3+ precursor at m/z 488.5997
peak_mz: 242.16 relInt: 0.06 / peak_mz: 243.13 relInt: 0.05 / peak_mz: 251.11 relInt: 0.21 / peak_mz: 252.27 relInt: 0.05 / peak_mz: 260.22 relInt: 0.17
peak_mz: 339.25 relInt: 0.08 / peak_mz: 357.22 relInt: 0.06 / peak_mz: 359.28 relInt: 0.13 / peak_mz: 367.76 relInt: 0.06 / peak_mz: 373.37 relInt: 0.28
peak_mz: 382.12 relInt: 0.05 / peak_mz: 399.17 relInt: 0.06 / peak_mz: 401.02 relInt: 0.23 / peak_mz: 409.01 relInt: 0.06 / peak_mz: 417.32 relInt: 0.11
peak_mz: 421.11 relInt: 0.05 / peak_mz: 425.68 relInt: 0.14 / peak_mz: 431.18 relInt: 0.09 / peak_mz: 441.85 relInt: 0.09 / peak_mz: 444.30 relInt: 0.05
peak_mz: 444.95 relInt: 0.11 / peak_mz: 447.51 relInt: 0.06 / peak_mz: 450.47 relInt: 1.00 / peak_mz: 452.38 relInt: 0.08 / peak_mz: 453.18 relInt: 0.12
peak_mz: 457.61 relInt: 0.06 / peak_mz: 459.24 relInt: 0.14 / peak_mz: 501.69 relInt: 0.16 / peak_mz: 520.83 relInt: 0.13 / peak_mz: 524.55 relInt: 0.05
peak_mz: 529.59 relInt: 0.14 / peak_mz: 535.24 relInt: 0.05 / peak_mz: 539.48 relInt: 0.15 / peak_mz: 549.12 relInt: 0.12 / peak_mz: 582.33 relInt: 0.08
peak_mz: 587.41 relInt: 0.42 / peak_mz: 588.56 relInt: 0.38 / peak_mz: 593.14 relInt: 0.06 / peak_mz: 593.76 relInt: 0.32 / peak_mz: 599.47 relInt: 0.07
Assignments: y3+ (359.28), y5+ (587.41), y9++ (529.59), y10++ (593.76), y11+++ (450.47), b4+ (535.24), b11+++ (459.24), a2+ (251.11)
Putative peptide: DYKKDNLVERLA (good)
Modifications: none
Theoretical neutral mass: 1462.7780 Da
Precursor mass error: -0.5 ppm
Explained intensity: 42%
Backbone bonds with an ion: 7 of 11

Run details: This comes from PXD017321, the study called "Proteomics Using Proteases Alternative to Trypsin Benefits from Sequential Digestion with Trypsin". Sample: Schizosaccharomyces pombe OY26. Experimental condition: strain: oy26; material: whole cell lysate; extract: in-gel digest with AspN. The sample was digested using Asp-N. Note that the data were acquired on LTQ Orbitrap Elite with CID fragmentation. Fragment tolerance: 0.5 m/z.